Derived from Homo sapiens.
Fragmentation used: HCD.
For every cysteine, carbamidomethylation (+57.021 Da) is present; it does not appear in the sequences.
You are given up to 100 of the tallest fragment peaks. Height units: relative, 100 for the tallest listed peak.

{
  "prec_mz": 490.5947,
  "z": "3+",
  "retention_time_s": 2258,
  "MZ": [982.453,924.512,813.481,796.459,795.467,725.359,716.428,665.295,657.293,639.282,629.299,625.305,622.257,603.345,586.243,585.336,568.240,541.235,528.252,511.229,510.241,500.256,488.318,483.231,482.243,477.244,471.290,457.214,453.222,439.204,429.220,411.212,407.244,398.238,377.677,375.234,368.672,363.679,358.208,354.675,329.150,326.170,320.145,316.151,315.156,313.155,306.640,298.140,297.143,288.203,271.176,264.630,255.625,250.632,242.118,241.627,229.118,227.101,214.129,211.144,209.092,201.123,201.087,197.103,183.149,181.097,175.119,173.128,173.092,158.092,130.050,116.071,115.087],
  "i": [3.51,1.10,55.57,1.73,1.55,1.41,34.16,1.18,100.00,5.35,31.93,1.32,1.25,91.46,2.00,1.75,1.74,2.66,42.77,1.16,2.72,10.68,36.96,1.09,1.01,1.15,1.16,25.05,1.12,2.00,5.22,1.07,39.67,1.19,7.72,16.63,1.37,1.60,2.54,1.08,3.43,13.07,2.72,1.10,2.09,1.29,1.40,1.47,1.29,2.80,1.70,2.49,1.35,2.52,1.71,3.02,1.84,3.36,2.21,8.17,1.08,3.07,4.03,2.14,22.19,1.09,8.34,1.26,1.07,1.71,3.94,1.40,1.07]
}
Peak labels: 175.12 -> y1 +R | 288.20 -> y2 +L | 375.23 -> y3 +S | 488.32 -> y4 +L | 603.35 -> y5 +D | 716.43 -> y6 +L | 813.48 -> y7 +P | 407.24 -> y7^2 | 214.13 -> b2 +GR | 457.21 -> b5 +GGE | 528.25 -> b6 +A | 264.63 -> b6^2 | 657.29 -> b7 +E | 329.15 -> b7^2 | 377.68 -> b8^2 +P | 982.45 -> b10 +LD | 158.09 -> y1-NH3 | 271.18 -> y2-NH3 | 358.21 -> y3-NH3 | 471.29 -> y4-NH3 | 585.34 -> y5-H2O | 795.47 -> y7-H2O | 796.46 -> y7-NH3 | 398.24 -> y7-H2O^2 | 924.51 -> y8-H2O | 197.10 -> b2-NH3 | 439.20 -> b5-H2O | 510.24 -> b6-H2O | 511.23 -> b6-NH3 | 255.63 -> b6-H2O^2 | 639.28 -> b7-H2O | 320.15 -> b7-H2O^2 | 368.67 -> b8-H2O^2 | 429.22 -> a5 | 500.26 -> a6 | 629.30 -> a7 | 173.09 -> int(EA-CO) | 173.13 -> int(LS-CO) | 183.15 -> int(PL-CO) | 201.09 -> int(EA) | 201.12 -> int(LS) | 209.09 -> int(EP-H2O) | 211.14 -> int(PL) | 227.10 -> int(EP) | 229.12 -> int(LD) | 298.14 -> int(AEP) | 316.15 -> int(DLS) | 326.17 -> int(PLD)
Suggested sequence: GRGGEAEPLDLSLR
Confidence: 0.99
Next best: none
Error: -0.8 ppm
Explained intensity: 94%
Protein: Zinc finger protein 219 (ZNF219, Q9P2Y4)
Position in protein: 619-632
Taxon: Homo sapiens
Precursor neutral mass: 1468.762 Da
Stretches of unproven order: G1-R2, G3-E5